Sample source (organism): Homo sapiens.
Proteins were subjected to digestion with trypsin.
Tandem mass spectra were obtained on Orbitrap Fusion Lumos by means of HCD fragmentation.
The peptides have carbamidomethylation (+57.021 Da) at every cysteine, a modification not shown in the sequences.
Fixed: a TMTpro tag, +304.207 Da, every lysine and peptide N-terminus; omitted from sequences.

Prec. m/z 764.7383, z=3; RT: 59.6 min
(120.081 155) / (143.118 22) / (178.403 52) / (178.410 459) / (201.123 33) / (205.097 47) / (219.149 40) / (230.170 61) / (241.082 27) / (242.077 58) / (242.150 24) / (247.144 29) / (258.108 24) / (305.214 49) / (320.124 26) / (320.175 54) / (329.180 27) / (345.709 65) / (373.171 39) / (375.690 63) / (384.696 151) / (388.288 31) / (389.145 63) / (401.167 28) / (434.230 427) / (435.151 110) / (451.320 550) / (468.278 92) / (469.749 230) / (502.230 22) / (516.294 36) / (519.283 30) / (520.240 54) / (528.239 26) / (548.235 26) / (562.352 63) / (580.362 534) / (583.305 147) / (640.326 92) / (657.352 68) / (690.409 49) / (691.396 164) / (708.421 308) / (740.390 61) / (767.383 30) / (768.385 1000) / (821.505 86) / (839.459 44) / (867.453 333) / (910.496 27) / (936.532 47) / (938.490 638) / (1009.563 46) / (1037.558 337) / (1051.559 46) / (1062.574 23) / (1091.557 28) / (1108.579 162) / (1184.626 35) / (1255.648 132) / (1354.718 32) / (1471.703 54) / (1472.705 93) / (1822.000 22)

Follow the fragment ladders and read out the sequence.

Precursor m/z 764.7383, charge 3+, neutral mass 2291.193 Da.

The y series is read from the C-terminus and starts from water plus a proton (19.018):
y1 451.320: +432.302 = K(+304.21)
y2 580.362: +129.042 = E
y3 708.421: +128.059 = Q
y4 821.505: +113.084 = L/I
y5 936.532: +115.027 = D
y6 1051.559: +115.027 = possibly D
y7 1108.579: +57.020 = G
y8 1255.648: +147.069 = F
y9 1354.718: +99.070 = V
Mass difference, last y ion to MH+: 937.48 = a gap of unknown composition

From the N-terminus, the b series, with one proton (1.007) as its origin:
b1 468.278: +467.271 = Y with the terminal +304.21
b2 583.305: +115.027 = D
b3 640.326: +57.021 = G
b4 768.385: +128.059 = Q
b5 867.453: +99.068 = V
b6 938.490: +71.037 = A
b7 1037.558: +99.068 = V
b8 1184.626: +147.068 = F
b? 1471.703: +287.077 = a gap of unknown composition

Result: YDGQVAVFG[gap 115.027]DLQEK, incomplete where a mass is shown. Leu and Ile weigh the same, so both are written L.

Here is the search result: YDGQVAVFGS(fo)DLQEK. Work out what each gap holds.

The gap of 115.027 is S(fo), calculated 115.027.
Its calculated mass is 2291.193 Da, and the precursor gives 2291.193.

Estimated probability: 90%
Fragment matches:
b4	768.385
b6	938.490
y1	451.320
y2	580.362
b7	1037.558
b5	867.453
y3	708.421
y3-NH3	691.396
y7	1108.579
imm(F)	120.081
b2	583.305
y8	1255.648
int(FGS(fo)D)	435.151
b11 isotope	1472.705
b1	468.278
b3	640.326
y4	821.505
y3-H2O²⁺	345.709
y2-H2O	562.352
a4	740.390
b11	1471.703
y3-H2O	690.409
intact tag	305.214
int(FG)	205.097
y5	936.532
y6	1051.559
a7	1009.563
a5	839.459
int(VF-CO)	219.149
b8	1184.626
y9	1354.718
int(VF)	247.144
y7-NH3	1091.557
int(GS(fo)DL)	401.167
a6	910.496
int(FGS(fo))	320.124
int(QE)	258.108
int(LQ)	242.150